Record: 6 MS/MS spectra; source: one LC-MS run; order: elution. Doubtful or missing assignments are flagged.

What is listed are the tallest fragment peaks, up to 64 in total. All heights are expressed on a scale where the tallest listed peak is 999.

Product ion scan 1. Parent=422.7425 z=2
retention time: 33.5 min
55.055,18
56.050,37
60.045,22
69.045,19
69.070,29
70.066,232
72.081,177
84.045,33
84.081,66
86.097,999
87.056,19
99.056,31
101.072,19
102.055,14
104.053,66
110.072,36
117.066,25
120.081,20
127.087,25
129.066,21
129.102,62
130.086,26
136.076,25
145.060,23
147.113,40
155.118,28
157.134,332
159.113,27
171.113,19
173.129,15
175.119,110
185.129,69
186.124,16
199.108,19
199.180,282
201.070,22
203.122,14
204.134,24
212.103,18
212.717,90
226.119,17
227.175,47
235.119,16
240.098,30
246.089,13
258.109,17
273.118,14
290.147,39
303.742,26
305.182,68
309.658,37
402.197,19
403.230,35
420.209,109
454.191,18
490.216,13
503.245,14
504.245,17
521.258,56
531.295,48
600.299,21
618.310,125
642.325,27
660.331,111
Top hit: ILPTN(+0.98)GTK, probability 98%
What each peak is:
55.055,18 [?]
56.050,37 [?]
60.045,22 [?]
69.045,19 [?]
69.070,29 [?]
70.066,232 [imm. P]
72.081,177 [?]
84.045,33 [?]
84.081,66 [imm. K-NH3]
86.097,999 [imm. L/I]
87.056,19 [?]
99.056,31 [?]
101.072,19 [?]
102.055,14 [?]
104.053,66 [?]
110.072,36 [?]
117.066,25 [?]
120.081,20 [?]
127.087,25 [?]
129.066,21 [?]
129.102,62 [y1-H2O]
130.086,26 [y1-NH3]
136.076,25 [?]
145.060,23 [?]
147.113,40 [y1]
155.118,28 [?]
157.134,332 [?]
159.113,27 [?]
171.113,19 [internal PT-CO]
173.129,15 [?]
175.119,110 [?]
185.129,69 [?]
186.124,16 [?]
199.108,19 [internal PT]
199.180,282 [a2]
201.070,22 [?]
203.122,14 [?]
204.134,24 [?]
212.103,18 [?]
212.717,90 [?]
226.119,17 [?]
227.175,47 [b2]
235.119,16 [?]
240.098,30 [?]
246.089,13 [?]
258.109,17 [?]
273.118,14 [?]
290.147,39 [?]
303.742,26 [?]
305.182,68 [y3]
309.658,37 [y6++]
402.197,19 [y4-H2O]
403.230,35 [?]
420.209,109 [y4]
454.191,18 [?]
490.216,13 [?]
503.245,14 [y5-H2O]
504.245,17 [?]
521.258,56 [y5]
531.295,48 [?]
600.299,21 [y6-H2O]
618.310,125 [y6]
642.325,27 [?]
660.331,111 [?]

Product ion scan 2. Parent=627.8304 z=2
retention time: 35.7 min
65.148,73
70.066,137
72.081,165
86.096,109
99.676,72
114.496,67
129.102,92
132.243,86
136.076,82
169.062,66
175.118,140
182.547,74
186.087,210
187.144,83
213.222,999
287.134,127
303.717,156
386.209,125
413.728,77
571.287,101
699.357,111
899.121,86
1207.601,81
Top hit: GQTLGVGAGQPNR, probability 99%
What each peak is:
65.148,73 [?]
70.066,137 [imm. P]
72.081,165 [imm. V]
86.096,109 [imm. L/I]
99.676,72 [?]
114.496,67 [?]
129.102,92 [?]
132.243,86 [?]
136.076,82 [?]
169.062,66 [b2-NH3]
175.118,140 [y1]
182.547,74 [?]
186.087,210 [b2]
187.144,83 [?]
213.222,999 [?]
287.134,127 [b3]
303.717,156 [?]
386.209,125 [y3]
413.728,77 [?]
571.287,101 [y5]
699.357,111 [y7]
899.121,86 [?]
1207.601,81 [?]

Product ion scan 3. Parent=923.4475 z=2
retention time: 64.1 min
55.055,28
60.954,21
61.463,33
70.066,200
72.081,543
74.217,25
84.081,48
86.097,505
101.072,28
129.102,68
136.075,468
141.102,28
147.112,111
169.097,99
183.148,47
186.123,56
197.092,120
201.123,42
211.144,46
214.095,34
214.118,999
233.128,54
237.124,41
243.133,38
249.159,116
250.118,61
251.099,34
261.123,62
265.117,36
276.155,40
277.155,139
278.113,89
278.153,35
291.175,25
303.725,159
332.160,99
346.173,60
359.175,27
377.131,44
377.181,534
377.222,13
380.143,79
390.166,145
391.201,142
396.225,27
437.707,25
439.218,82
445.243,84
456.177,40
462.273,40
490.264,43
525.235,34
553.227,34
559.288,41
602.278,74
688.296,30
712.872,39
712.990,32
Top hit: VNYLYSLPYEYYEK with an M+2 precursor, probability 99%
What each peak is:
55.055,28 [?]
60.954,21 [?]
61.463,33 [?]
70.066,200 [imm. P]
72.081,543 [imm. V]
74.217,25 [?]
84.081,48 [imm. K-NH3]
86.097,505 [imm. L/I]
101.072,28 [?]
129.102,68 [y1-H2O]
136.075,468 [imm. Y]
141.102,28 [?]
147.112,111 [y1]
169.097,99 [?]
183.148,47 [internal LP-CO]
186.123,56 [a2]
197.092,120 [b2-NH3]
201.123,42 [internal SL]
211.144,46 [internal LP]
214.095,34 [?]
214.118,999 [b2]
233.128,54 [internal PY-CO]
237.124,41 [?]
243.133,38 [?]
249.159,116 [internal YL-CO]
250.118,61 [internal NY-CO]
251.099,34 [?]
261.123,62 [internal PY]
265.117,36 [?]
276.155,40 [y2]
277.155,139 [internal YL]
278.113,89 [internal NY]
278.153,35 [?]
291.175,25 [?]
303.725,159 [?]
332.160,99 [?]
346.173,60 [?]
359.175,27 [b3-H2O]
377.131,44 [?]
377.181,534 [b3]
377.222,13 [?]
380.143,79 [?]
390.166,145 [internal PYE]
391.201,142 [?]
396.225,27 [?]
437.707,25 [?]
439.218,82 [y3]
445.243,84 [?]
456.177,40 [internal YEY]
462.273,40 [a4]
490.264,43 [b4]
525.235,34 [?]
553.227,34 [internal PYEY]
559.288,41 [?]
602.278,74 [y4]
688.296,30 [?]
712.872,39 [?]
712.990,32 [?]

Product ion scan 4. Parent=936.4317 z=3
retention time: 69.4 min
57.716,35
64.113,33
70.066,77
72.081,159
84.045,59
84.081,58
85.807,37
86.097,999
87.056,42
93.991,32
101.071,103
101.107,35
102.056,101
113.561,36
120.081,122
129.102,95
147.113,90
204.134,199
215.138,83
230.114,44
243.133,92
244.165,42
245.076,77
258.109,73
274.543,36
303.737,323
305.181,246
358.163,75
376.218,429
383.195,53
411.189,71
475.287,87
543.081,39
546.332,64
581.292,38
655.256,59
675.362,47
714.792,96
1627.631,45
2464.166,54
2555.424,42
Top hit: QEGLDEVELLEDAGN(+0.98)QFDEEAVATGK, probability 55%; else QEGLDEVELLEDAGNQ(+0.98)FDEEAVATGK, probability 15%; else QEGLDEVELLEDAGNQFDEEAVATGK with an M+1 precursor, probability 15%
What each peak is under the best match:
57.716,35 [?]
64.113,33 [?]
70.066,77 [?]
72.081,159 [imm. V]
84.045,59 [imm. E-H2O]
84.081,58 [imm. K-NH3]
85.807,37 [?]
86.097,999 [imm. L/I]
87.056,42 [?]
93.991,32 [?]
101.071,103 [a1]
101.107,35 [imm. K]
102.056,101 [imm. E]
113.561,36 [?]
120.081,122 [imm. F]
129.102,95 [y1-H2O]
147.113,90 [y1]
204.134,199 [y2]
215.138,83 [internal EL-CO]
230.114,44 [a2]
243.133,92 [internal EL]
244.165,42 [?]
245.076,77 [internal DE]
258.109,73 [b2]
274.543,36 [?]
303.737,323 [?]
305.181,246 [y3]
358.163,75 [internal LDE]
376.218,429 [y4]
383.195,53 [?]
411.189,71 [b4-NH3]
475.287,87 [y5]
543.081,39 [?]
546.332,64 [?]
581.292,38 [?]
655.256,59 [b6-NH3]
675.362,47 [y7]
714.792,96 [?]
1627.631,45 [?]
2464.166,54 [?]
2555.424,42 [?]

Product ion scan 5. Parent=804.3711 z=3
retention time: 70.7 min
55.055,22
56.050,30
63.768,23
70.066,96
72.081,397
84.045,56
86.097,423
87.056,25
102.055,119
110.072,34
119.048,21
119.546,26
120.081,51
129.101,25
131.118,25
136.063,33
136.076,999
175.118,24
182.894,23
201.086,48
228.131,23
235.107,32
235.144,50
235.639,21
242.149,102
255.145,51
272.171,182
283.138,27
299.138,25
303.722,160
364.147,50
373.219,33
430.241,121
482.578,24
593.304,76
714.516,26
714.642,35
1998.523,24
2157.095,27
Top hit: IQAGDMLEYAEYVGNYYGTPR with an M+1 precursor, probability 80%; else IQAGDMLEYAEYVGN(+0.98)YYGTPR, probability 10%
What each peak is under the best match:
55.055,22 [?]
56.050,30 [?]
63.768,23 [?]
70.066,96 [imm. P]
72.081,397 [imm. V]
84.045,56 [imm. E-H2O]
86.097,423 [imm. L/I]
87.056,25 [imm. N]
102.055,119 [imm. E]
110.072,34 [?]
119.048,21 [?]
119.546,26 [?]
120.081,51 [?]
129.101,25 [?]
131.118,25 [?]
136.063,33 [?]
136.076,999 [imm. Y]
175.118,24 [y1]
182.894,23 [?]
201.086,48 [internal AE]
228.131,23 [?]
235.107,32 [internal YA]
235.144,50 [?]
235.639,21 [?]
242.149,102 [b2]
255.145,51 [y2-NH3]
272.171,182 [y2]
283.138,27 [?]
299.138,25 [?]
303.722,160 [?]
364.147,50 [internal EYA]
373.219,33 [y3]
430.241,121 [y4]
482.578,24 [?]
593.304,76 [y5]
714.516,26 [?]
714.642,35 [?]
1998.523,24 [?]
2157.095,27 [?]

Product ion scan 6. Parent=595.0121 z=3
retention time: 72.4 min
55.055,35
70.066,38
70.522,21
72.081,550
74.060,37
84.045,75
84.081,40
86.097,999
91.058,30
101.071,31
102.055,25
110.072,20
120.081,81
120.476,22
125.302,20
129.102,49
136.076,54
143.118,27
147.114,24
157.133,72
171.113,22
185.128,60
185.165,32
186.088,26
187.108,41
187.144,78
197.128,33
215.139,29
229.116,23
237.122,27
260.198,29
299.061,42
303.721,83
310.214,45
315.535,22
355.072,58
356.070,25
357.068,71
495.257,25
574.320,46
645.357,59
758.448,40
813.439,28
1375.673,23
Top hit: ITLIDEQLVLAANELK, probability 90%
What each peak is:
55.055,35 [?]
70.066,38 [?]
70.522,21 [?]
72.081,550 [imm. V]
74.060,37 [y1++]
84.045,75 [imm. E-H2O]
84.081,40 [imm. K-NH3]
86.097,999 [imm. L/I]
91.058,30 [?]
101.071,31 [imm. Q]
102.055,25 [imm. E]
110.072,20 [?]
120.081,81 [?]
120.476,22 [?]
125.302,20 [?]
129.102,49 [y1-H2O]
136.076,54 [?]
143.118,27 [?]
147.114,24 [y1]
157.133,72 [internal LA-CO]
171.113,22 [?]
185.128,60 [internal LA]
185.165,32 [?]
186.088,26 [internal AN]
187.108,41 [?]
187.144,78 [a2]
197.128,33 [b2-H2O]
215.139,29 [b2]
229.116,23 [?]
237.122,27 [?]
260.198,29 [y2]
299.061,42 [?]
303.721,83 [?]
310.214,45 [b3-H2O]
315.535,22 [?]
355.072,58 [?]
356.070,25 [?]
357.068,71 [?]
495.257,25 [?]
574.320,46 [y5]
645.357,59 [y6]
758.448,40 [y7]
813.439,28 [b7]
1375.673,23 [?]

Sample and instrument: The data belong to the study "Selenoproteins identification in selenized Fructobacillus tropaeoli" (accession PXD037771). Sample source (organism): Fructobacillus tropaeoli. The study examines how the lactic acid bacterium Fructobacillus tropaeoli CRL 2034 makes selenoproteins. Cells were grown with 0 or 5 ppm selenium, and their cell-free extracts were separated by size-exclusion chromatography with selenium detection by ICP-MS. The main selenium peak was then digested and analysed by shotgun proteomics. Conditions of this sample: strain: CRL 2034; material: cell-free extract; medium: MRSf; time: 24 h growth; extract: size-exclusion chromatography selenium peak fraction, trypsin digest. The digest was prepared with trypsin. For these measurements the instrument was Q Exactive HF and fragmentation was done by HCD.